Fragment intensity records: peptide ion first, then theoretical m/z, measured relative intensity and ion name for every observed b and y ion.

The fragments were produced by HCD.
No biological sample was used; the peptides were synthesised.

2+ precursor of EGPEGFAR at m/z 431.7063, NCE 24
> 175.119:8 [y1]
> 187.071:3 [b2]
> 246.156:22 [y2]
> 284.124:12 [b3]
> 338.674:94 [y6(2+)]
> 367.185:8 [y7(2+)]
> 393.224:19 [y3]
> 413.167:1 [b4]
> 450.246:100 [y4]
> 579.289:24 [y5]
> 676.341:12 [y6]
> 733.363:4 [y7]

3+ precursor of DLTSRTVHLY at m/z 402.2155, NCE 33
> 182.081:59 [y1]
> 229.118:24 [b2]
> 266.150:6 [y4(2+)]
> 295.165:57 [y2]
> 337.677:2 [b6(2+)]
> 394.724:3 [y6(2+)]
> 432.224:11 [y3]
> 438.240:25 [y7(2+)]
> 488.764:100 [y8(2+)]
> 531.293:2 [y4]
> 545.306:61 [y9(2+)]
> 674.347:3 [b6]
> 773.415:7 [b7]

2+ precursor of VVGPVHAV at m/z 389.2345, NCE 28
> 118.086:1 [y1]
> 189.123:2 [y2]
> 199.144:30 [b2]
> 256.166:3 [b3]
> 261.655:5 [y5(2+)]
> 290.166:3 [y6(2+)]
> 295.176:1 [b6(2+)]
> 326.182:51 [y3]
> 339.700:2 [y7(2+)]
> 353.218:1 [b4]
> 425.251:4 [y4]
> 522.303:9 [y5]
> 579.325:100 [y6]
> 589.346:1 [b6]
> 660.383:1 [b7]
> 678.393:23 [y7]

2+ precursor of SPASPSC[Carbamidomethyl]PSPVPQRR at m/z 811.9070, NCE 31
> 175.119:67 [y1]
> 185.092:9 [b2]
> 256.129:17 [b3]
> 343.161:41 [b4]
> 548.788:10 [y9(2+)]
> 556.331:33 [y4]
> 640.830:91 [y11(2+)]
> 684.346:56 [y12(2+)]
> 719.865:100 [y13(2+)]
> 768.391:33 [y14(2+)]
> 936.537:16 [y8]
> 1067.483:20 [b11]
> 1448.695:30 [b14]

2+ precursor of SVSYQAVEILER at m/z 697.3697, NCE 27
> 175.119:10 [y1]
> 187.108:43 [b2]
> 274.140:28 [b3]
> 304.162:13 [y2]
> 379.724:1 [y6(2+)]
> 417.246:21 [y3]
> 437.203:4 [b4]
> 479.272:10 [y8(2+)]
> 530.330:22 [y4]
> 560.803:6 [y9(2+)]
> 565.262:5 [b5]
> 604.320:3 [y10(2+)]
> 636.299:6 [b6]
> 653.854:1 [y11(2+)]
> 659.372:54 [y5]
> 735.367:2 [b7]
> 758.441:56 [y6]
> 829.478:100 [y7]
> 864.410:1 [b8]
> 957.536:63 [y8]
> 977.494:1 [b9]
> 1120.600:20 [y9]
> 1207.632:55 [y10]

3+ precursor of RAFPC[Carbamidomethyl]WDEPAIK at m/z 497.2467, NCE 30
> 147.113:13 [y1]
> 228.146:7 [b2]
> 236.637:4 [b4(2+)]
> 260.197:7 [y2]
> 316.652:1 [b5(2+)]
> 331.234:1 [y3]
> 375.214:100 [b3]
> 428.287:38 [y4]
> 472.267:4 [b4]
> 557.329:14 [y5]
> 558.263:3 [y9(2+)]
> 632.297:57 [b5]
> 672.356:46 [y6]
> 858.436:36 [y7]
> 933.404:4 [b7]
> 1018.466:5 [y8]
> 1062.446:2 [b8]

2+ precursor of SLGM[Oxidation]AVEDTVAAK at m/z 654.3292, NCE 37
> 147.113:40 [y1]
> 201.123:69 [b2]
> 218.150:46 [y2]
> 258.145:100 [b3]
> 289.187:81 [y3]
> 388.255:26 [y4]
> 405.180:14 [b4]
> 416.724:1 [y8(2+)]
> 476.217:9 [b5]
> 489.303:38 [y5]
> 525.760:1 [y10(2+)]
> 575.286:2 [b6]
> 604.330:29 [y6]
> 733.373:63 [y7]
> 819.355:2 [b8]
> 832.441:41 [y8]
> 903.478:51 [y9]
> 1050.514:2 [y10]
> 1090.509:1 [b11]
> 1107.535:9 [y11]

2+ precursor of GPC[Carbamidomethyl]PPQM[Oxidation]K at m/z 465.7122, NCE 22
> 147.113:9 [y1]
> 155.081:7 [b2]
> 294.148:7 [y2]
> 315.112:70 [b3]
> 388.675:26 [y6(2+)]
> 616.312:100 [y5]
> 776.343:12 [y6]

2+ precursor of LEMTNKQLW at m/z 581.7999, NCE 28
> 205.097:78 [y1]
> 243.134:100 [b2]
> 318.181:22 [y2]
> 344.692:1 [y5(2+)]
> 374.174:6 [b3]
> 395.216:1 [y6(2+)]
> 423.213:8 [b7(2+)]
> 446.240:3 [y3]
> 460.737:9 [y7(2+)]
> 479.755:3 [b8(2+)]
> 525.258:1 [y8(2+)]
> 574.335:8 [y4]
> 589.265:3 [b5]
> 688.378:17 [y5]
> 717.360:19 [b6]
> 789.425:29 [y6]
> 845.419:40 [b7]
> 920.466:65 [y7]
> 958.503:46 [b8]
> 1049.508:12 [y8]

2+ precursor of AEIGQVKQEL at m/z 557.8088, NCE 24
> 132.102:21 [y1]
> 201.087:97 [b2]
> 261.145:9 [y2]
> 314.171:26 [b3]
> 363.711:1 [b7(2+)]
> 371.193:16 [b4]
> 372.716:3 [y6(2+)]
> 389.203:8 [y3]
> 401.227:1 [y7(2+)]
> 427.740:8 [b8(2+)]
> 457.769:74 [y8(2+)]
> 492.261:50 [b9(2+)]
> 499.251:12 [b5]
> 517.298:43 [y4]
> 522.290:4 [y9(2+)]
> 598.320:23 [b6]
> 616.366:32 [y5]
> 726.414:9 [b7]
> 744.425:16 [y6]
> 801.446:100 [y7]
> 854.473:28 [b8]
> 914.531:55 [y8]
> 983.516:28 [b9]
> 1043.573:1 [y9]